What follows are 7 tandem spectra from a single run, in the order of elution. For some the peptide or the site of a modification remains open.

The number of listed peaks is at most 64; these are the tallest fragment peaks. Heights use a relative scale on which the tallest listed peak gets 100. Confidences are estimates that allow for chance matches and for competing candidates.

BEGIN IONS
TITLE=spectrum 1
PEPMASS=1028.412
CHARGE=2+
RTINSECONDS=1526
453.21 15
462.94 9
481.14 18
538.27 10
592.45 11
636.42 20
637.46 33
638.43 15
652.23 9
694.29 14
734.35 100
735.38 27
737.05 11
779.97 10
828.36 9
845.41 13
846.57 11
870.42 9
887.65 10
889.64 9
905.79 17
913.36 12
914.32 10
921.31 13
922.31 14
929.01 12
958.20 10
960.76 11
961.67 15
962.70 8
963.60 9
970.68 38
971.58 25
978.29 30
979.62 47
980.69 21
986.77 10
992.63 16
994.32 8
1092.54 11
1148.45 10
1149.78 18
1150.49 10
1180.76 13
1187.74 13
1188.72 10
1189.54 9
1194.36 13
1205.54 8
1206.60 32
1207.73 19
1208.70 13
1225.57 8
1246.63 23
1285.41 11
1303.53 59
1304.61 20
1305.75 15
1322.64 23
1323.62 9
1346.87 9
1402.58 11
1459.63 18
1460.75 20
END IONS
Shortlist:
#1 S(+79.97)SEGGVGVGPGGGDEPPTS(+79.97)PR (confidence 45%)
#2 SS(+79.97)EGGVGVGPGGGDEPPTS(+79.97)PR (confidence 40%)
#3 S(+79.97)SEGGVGVGPGGGDEPPT(+79.97)SPR (confidence 5%)
#4 SS(+79.97)EGGVGVGPGGGDEPPT(+79.97)SPR (confidence 5%)
The peaks do not settle the modification site.
Interpreted peaks (top candidate): 637.46 is y5, 734.35 is y6, 978.29 is y8, 1092.54 is y10, 1246.63 is y12, 1303.53 is y13, 1402.58 is y14, 1459.63 is y15, 779.97 is y16^2, 1322.64 is b15, 636.42 is y6-H3PO4, 845.41 is y7-H2O, 1148.45 is y12-H3PO4, 1205.54 is y13-H3PO4, 1460.75 is y16-H3PO4, 979.62 is parent-H3PO4^2, 638.43 is y5+i, 1323.62 is b15+i

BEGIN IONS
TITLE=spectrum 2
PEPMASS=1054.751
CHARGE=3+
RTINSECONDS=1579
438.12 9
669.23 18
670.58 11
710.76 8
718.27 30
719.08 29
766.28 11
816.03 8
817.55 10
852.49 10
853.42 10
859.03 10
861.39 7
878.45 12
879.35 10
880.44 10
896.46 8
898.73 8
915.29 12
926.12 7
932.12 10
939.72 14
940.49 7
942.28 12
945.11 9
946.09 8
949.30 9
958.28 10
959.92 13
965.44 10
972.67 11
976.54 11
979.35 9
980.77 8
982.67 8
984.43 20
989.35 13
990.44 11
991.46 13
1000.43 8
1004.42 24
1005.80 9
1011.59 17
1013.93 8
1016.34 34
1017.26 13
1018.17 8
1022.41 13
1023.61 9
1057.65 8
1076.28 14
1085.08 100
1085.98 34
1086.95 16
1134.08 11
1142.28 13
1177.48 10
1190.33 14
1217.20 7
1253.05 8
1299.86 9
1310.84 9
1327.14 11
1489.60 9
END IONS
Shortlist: unidentified

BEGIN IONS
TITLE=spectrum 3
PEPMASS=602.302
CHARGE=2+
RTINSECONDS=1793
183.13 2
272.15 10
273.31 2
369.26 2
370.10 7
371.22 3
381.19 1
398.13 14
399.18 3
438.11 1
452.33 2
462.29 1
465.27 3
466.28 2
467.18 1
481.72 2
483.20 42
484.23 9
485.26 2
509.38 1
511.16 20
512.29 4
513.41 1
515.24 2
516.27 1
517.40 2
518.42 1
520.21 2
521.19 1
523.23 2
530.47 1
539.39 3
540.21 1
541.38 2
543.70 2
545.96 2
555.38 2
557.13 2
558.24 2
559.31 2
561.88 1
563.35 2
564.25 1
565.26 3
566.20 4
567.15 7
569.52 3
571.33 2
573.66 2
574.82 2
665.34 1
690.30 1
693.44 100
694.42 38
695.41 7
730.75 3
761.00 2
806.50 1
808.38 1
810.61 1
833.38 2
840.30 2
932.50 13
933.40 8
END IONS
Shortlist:
#1 Y(+79.97)GPLPGPAVPR (confidence 98%)
Calculated monoisotopic mass: 1202.5849 Da; Bonds covered: 6 of 10
Interpreted peaks: 272.15 is y2, 371.22 is y3, 539.39 is y5, 693.44 is y7, 452.33 is y9^2, 398.13 is b3, 511.16 is b4, 932.50 is b9, 370.10 is a3, 483.20 is a4, 399.18 is b3+i, 512.29 is b4+i, 540.21 is y5+i, 694.42 is y7+i, 933.40 is b9+i

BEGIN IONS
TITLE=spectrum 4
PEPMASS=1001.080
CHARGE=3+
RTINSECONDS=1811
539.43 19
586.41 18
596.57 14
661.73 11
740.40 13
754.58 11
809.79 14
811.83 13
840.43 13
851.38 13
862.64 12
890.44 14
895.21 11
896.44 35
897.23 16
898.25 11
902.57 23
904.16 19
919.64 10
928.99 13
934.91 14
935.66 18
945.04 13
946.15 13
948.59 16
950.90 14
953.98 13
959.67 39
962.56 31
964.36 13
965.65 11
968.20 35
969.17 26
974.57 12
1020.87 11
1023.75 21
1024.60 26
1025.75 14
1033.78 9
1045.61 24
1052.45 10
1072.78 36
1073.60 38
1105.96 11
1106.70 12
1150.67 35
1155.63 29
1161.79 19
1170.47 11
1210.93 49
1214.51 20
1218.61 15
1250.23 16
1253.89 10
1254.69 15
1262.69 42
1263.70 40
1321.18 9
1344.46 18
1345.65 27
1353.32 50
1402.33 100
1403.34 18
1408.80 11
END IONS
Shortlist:
#1 M[+15.9949]C[+58.0055]YVPSPVLASVGDTDFGY[+79.9663]GKGKC[+58.0055]S[+79.9663]K (confidence 30%)
#2 VVDY[+79.9663]SQFQESDDADEDYGRDSGPPTK with an M+1 precursor (confidence 15%)
#3 M[+15.9949]C[+58.0055]YVPSPVLASVGDT[+79.9663]DFGY[+79.9663]GKGKC[+58.0055]SK (confidence 10%)
#4 M[+15.9949]C[+58.0055]YVPSPVLASVGDT[+79.9663]DFGYGKGKC[+58.0055]S[+79.9663]K (confidence 5%)
Interpreted peaks (top candidate): 890.44 is y15^2, 928.99 is b17^2, 1344.46 is b24^2, 948.59 is b18-H2O^2, 968.20 is parent-H3PO4^3

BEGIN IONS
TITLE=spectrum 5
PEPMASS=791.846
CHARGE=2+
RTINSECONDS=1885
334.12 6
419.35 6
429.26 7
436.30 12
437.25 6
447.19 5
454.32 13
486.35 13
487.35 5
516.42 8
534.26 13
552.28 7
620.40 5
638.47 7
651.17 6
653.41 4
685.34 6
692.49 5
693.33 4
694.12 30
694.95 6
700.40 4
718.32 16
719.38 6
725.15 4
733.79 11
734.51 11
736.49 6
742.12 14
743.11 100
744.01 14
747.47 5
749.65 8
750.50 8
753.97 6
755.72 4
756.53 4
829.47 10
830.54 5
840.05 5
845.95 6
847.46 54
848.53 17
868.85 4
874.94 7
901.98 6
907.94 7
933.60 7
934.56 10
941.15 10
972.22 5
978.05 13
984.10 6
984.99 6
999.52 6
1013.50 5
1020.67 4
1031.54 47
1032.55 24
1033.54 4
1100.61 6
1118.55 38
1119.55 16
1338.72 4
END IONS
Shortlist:
#1 S(+79.97)PSLSPSPPS(+79.97)PLEK (confidence 90%)
#2 SPS(+79.97)LSPSPPS(+79.97)PLEK (confidence 10%)
The peaks do not settle the modification site.
Calculated monoisotopic mass: 1581.6729 Da; Bonds covered: 7 of 13
Interpreted peaks (top candidate): 486.35 is y4, 653.41 is y5, 750.50 is y6, 847.46 is y7, 934.56 is y8, 1031.54 is y9, 516.42 is y9^2, 1118.55 is y10, 552.28 is b5, 736.49 is b7, 829.47 is y7-H2O, 933.60 is y9-H3PO4, 1013.50 is y9-H2O, 1020.67 is y10-H3PO4, 1100.61 is y10-H2O, 334.12 is b3-H2O, 447.19 is b4-H2O, 454.32 is b5-H3PO4, 534.26 is b5-H2O, 638.47 is b7-H3PO4, 718.32 is b7-H2O, 999.52 is b10-H3PO4, 1338.72 is b13-H3PO4, 743.11 is parent-H3PO4^2, 487.35 is y4+i, 719.38 is b7-H2O+i, 830.54 is y7-H2O+i, 848.53 is y7+i, 1032.55 is y9+i, 1119.55 is y10+i

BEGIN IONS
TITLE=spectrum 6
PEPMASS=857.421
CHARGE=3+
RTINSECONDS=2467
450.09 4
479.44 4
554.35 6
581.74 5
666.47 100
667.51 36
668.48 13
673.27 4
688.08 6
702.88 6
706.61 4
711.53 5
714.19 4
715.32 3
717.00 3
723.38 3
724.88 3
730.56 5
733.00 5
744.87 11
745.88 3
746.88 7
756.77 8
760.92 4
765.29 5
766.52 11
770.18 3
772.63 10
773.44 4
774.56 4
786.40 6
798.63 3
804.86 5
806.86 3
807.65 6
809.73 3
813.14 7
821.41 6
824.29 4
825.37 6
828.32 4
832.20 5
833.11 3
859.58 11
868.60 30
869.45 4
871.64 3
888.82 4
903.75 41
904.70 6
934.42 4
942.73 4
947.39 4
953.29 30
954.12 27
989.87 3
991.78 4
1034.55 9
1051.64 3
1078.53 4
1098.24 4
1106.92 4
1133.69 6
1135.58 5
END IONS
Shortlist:
#1 VLPPEVADGGVVDSGVY(+79.97)AVPPPAER (confidence 80%)
#2 VLPPEVADGGVVDS(+79.97)GVYAVPPPAER (confidence 10%)
The peaks do not settle the modification site.
Interpreted peaks (top candidate): 666.47 is y6, 821.41 is b8, 1034.55 is b11, 1133.69 is b12, 903.75 is b18^2, 953.29 is b19^2, 667.51 is y6+i

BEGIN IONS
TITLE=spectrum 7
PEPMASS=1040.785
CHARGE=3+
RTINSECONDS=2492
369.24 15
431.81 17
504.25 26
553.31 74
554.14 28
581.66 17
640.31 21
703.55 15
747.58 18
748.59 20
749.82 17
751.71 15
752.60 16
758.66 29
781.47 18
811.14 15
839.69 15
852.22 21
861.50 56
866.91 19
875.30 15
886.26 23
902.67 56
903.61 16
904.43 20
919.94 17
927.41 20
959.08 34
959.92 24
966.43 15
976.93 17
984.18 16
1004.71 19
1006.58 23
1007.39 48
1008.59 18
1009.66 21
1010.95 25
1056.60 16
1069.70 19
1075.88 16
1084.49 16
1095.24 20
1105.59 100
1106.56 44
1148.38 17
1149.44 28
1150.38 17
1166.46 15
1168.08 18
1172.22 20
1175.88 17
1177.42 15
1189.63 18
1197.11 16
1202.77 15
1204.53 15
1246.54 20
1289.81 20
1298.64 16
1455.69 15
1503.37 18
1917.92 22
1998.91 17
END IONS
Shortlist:
#1 NVLTVGSVSSEELDENY(+79.97)VPM(+15.99)NPNS(+79.97)PPR (confidence 70%)
#2 NVLTVGSVS(+79.97)SEELDENYVPM(+15.99)NPNS(+79.97)PPR (confidence 5%)
The peaks do not settle the modification site.
Interpreted peaks (top candidate): 369.24 is y3, 861.50 is y7, 1105.59 is y9, 553.31 is y9^2, 1204.53 is y10, 781.47 is y12^2, 1175.88 is y19^2, 1202.77 is b12, 959.08 is b17^2, 1007.39 is y9-H3PO4, 504.25 is y9-H3PO4^2, 927.41 is b10-NH3, 1056.60 is b11-NH3, 1106.56 is y9+i

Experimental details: Organism: Homo sapiens. Experimental condition: strain: HEK293 SHP2 knockout; material: cells; genotype: SHP2 C459S/D425A substrate-trapping mutant; treatment: EGF; extract: SHP2 substrate-trap immunoprecipitation, PolyMAC phosphopeptide enrichment. For digestion, trypsin was used. Data were collected with CID fragmentation on LTQ Orbitrap Velos. The fragment scans are low resolution (about ±0.5 m/z).